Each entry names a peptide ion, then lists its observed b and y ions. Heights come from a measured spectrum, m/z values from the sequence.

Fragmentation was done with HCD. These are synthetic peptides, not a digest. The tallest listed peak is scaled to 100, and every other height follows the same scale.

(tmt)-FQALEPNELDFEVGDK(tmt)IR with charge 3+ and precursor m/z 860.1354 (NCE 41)
175.119; 30 [y1]
288.203; 4 [y2]
323.234; 38 [y3++]
377.239; 44 [b1]
380.748; 4 [y4++]
409.258; 5 [y5++]
458.793; 17 [y6++]
505.297; 64 [b2]
523.314; 3 [y7++]
576.334; 96 [b3]
596.848; 38 [y8++]
645.461; 33 [y3]
654.361; 3 [y9++]
689.418; 63 [b4]
710.904; 4 [y10++]
760.488; 6 [y4]
817.509; 17 [y5]
818.461; 100 [b5]
832.446; 2 [y12++]
880.973; 11 [y13++]
916.578; 17 [y6]
1029.557; 6 [b7]
1037.555; 5 [y16++]
1045.620; 8 [y7]
1158.599; 4 [b8]
1192.689; 17 [y8]
1307.716; 10 [y9]
1386.710; 2 [b10]
1420.800; 5 [y10]
1760.938; 3 [y13]

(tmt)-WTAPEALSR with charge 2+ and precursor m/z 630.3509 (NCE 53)
175.119; 100 [y1]
262.151; 20 [y2]
375.235; 6 [y3]
416.250; 75 [b1]
446.272; 31 [y4]
517.297; 84 [b2]
575.315; 3 [y5]
588.334; 81 [b3]
672.367; 8 [y6]
685.387; 4 [b4]
743.405; 3 [y7]
814.430; 16 [b5]
844.452; 3 [y8]

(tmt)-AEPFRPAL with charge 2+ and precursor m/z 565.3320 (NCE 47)
132.102; 3 [y1]
203.139; 5 [y2]
300.192; 18 [y3]
301.207; 36 [b1]
415.740; 7 [b5++]
430.250; 100 [b2]
456.293; 4 [y4]
527.303; 21 [b3]
603.361; 2 [y5]
674.371; 13 [b4]
700.414; 23 [y6]
829.457; 2 [y7]

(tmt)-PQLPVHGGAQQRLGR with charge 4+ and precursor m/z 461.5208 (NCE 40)
175.119; 15 [y1]
232.140; 10 [y2]
327.223; 2 [b1]
345.224; 10 [y3]
360.532; 16 [y10+++]
379.225; 1 [y6++]
414.744; 1 [y7++]
443.254; 8 [y8++]
451.276; 2 [b6++]
455.282; 100 [b2]
471.765; 59 [y9++]
479.787; 1 [b7++]
508.298; 3 [b8++]
540.294; 30 [y10++]
543.817; 1 [b9++]
568.366; 67 [b3]
589.829; 7 [y11++]
629.384; 1 [y5]
638.355; 9 [y12++]
665.418; 8 [b4]
764.487; 11 [b5]
885.501; 2 [y8]
942.523; 5 [y9]

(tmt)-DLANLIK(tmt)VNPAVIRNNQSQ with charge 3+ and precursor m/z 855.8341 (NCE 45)
147.076; 7 [y1]
234.108; 5 [y2]
345.197; 100 [b1]
458.281; 32 [b2]
529.318; 31 [b3]
613.897; 20 [b7++]
643.361; 54 [b4]
663.431; 6 [b8++]
720.453; 15 [b9++]
746.354; 3 [y6]
756.445; 23 [b5]
768.979; 2 [b10++]
804.498; 5 [b11++]
854.032; 1 [b12++]
859.438; 3 [y7]
869.529; 10 [b6]
958.506; 2 [y8]
1029.544; 1 [y9]
1126.596; 11 [y10]
1240.639; 5 [y11]
1339.708; 4 [y12]

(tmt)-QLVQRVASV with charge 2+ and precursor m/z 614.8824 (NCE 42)
118.086; 11 [y1]
205.118; 32 [y2]
276.155; 4 [y3]
358.229; 86 [b1]
375.224; 1 [y4]
427.774; 57 [b5++]
471.313; 86 [b2]
477.308; 11 [b6++]
512.827; 16 [b7++]
531.325; 9 [y5]
556.343; 15 [b8++]
570.381; 100 [b3]
659.383; 14 [y6]
698.440; 25 [b4]
758.452; 13 [y7]
871.536; 23 [y8]
953.609; 1 [b6]

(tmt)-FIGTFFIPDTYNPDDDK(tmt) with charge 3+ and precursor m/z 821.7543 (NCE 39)
376.276; 52 [y1]
377.239; 12 [b1]
409.708; 18 [y5++]
490.323; 19 [b2]
491.303; 32 [y2]
547.344; 9 [b3]
606.330; 29 [y3]
648.392; 44 [b4]
721.357; 21 [y4]
795.460; 100 [b5]
818.409; 95 [y5]
932.452; 16 [y6]
942.529; 96 [b6]
1055.613; 39 [b7]
1095.516; 6 [y7]
1196.563; 4 [y8]
1408.643; 12 [y10]

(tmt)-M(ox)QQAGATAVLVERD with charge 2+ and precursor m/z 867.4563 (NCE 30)
290.146; 83 [y2]
377.206; 55 [b1]
419.188; 22 [y3]
505.264; 23 [b2]
518.257; 29 [y4]
631.341; 30 [y5]
633.323; 27 [b3]
704.360; 23 [b4]
730.409; 19 [y6]
800.938; 92 [b13++]
801.446; 100 [y7]
832.418; 24 [b6]
902.494; 30 [y8]
973.531; 13 [y9]
1004.503; 21 [b8]
1030.553; 63 [y10]
1101.590; 47 [y11]
1103.572; 31 [b9]
1216.656; 15 [b10]
1229.648; 41 [y12]
1315.724; 14 [b11]
1357.707; 48 [y13]
1444.767; 10 [b12]

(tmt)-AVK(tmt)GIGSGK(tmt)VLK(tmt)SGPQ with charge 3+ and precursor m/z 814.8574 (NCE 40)
147.076; 19 [y1]
244.129; 45 [y2]
301.151; 12 [y3]
301.207; 100 [b1]
400.276; 52 [b2]
407.781; 10 [b4++]
743.490; 57 [b9++]
745.441; 43 [y5]
757.534; 40 [b3]
758.467; 7 [y11++]
793.024; 32 [b10++]
849.566; 23 [b11++]
858.525; 38 [y6]
927.639; 22 [b5]
957.593; 17 [y7]
984.661; 17 [b6]
1022.148; 12 [y14++]
1071.693; 16 [b7]
1128.714; 15 [b8]

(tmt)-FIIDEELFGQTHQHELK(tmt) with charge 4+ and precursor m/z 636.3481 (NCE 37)
376.276; 34 [y1]
377.239; 25 [b1]
378.234; 7 [y4++]
436.240; 3 [y9+++]
442.264; 3 [y5++]
485.263; 8 [y10+++]
489.360; 38 [y2]
490.323; 59 [b2]
510.793; 26 [y6++]
522.958; 1 [y11+++]
561.317; 26 [y7++]
603.407; 45 [b3]
618.402; 35 [y3]
625.346; 6 [y8++]
653.857; 97 [y9++]
718.434; 85 [b4]
727.391; 100 [y10++]
755.461; 58 [y4]
783.933; 29 [y11++]
830.433; 1 [b12++]
847.476; 64 [b5]
883.520; 19 [y5]
912.976; 2 [y13++]
970.489; 2 [y14++]
976.519; 87 [b6]
1020.579; 7 [y6]
1089.603; 15 [b7]
1121.626; 3 [y7]

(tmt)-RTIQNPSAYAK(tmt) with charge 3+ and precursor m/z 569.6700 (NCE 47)
193.639; 13 [b1++]
244.163; 20 [b2++]
300.705; 8 [b3++]
364.734; 38 [b4++]
376.276; 83 [y1]
386.271; 16 [b1]
421.756; 58 [b5++]
447.313; 100 [y2]
470.282; 68 [b6++]
487.319; 8 [b2]
513.798; 26 [b7++]
549.317; 7 [b8++]
600.403; 18 [b3]
610.376; 44 [y3]
630.849; 1 [b9++]
681.413; 31 [y4]
728.462; 17 [b4]
768.445; 20 [y5]
842.505; 26 [b5]
865.498; 11 [y6]
1026.589; 3 [b7]
1097.626; 2 [b8]

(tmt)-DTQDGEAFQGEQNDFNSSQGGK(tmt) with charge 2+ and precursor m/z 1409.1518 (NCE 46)
345.197; 100 [b1]
376.276; 22 [y1]
433.297; 22 [y2]
446.245; 37 [b2]
490.319; 41 [y3]
574.303; 25 [b3]
618.377; 12 [y4]
689.330; 83 [b4]
705.409; 10 [y5]
746.352; 26 [b5]
792.441; 11 [y6]
875.394; 51 [b6]
906.484; 4 [y7]
946.432; 19 [b7]
1053.553; 3 [y8]
1093.500; 5 [b8]
1168.580; 2 [y9]

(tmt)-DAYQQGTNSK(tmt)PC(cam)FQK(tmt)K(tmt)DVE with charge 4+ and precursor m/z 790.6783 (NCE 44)
148.060; 1 [y1]
345.197; 100 [b1]
416.234; 85 [b2]
579.298; 54 [b3]
676.403; 1 [y7++]
707.356; 30 [b4]
719.414; 9 [y4]
776.412; 3 [b10++]
804.945; 5 [y9++]
835.415; 12 [b5]
892.436; 7 [b6]
993.484; 3 [b7]
1076.672; 2 [y5]
1107.527; 5 [b8]
1194.559; 4 [b9]
1511.829; 2 [y8]
1608.882; 3 [y9]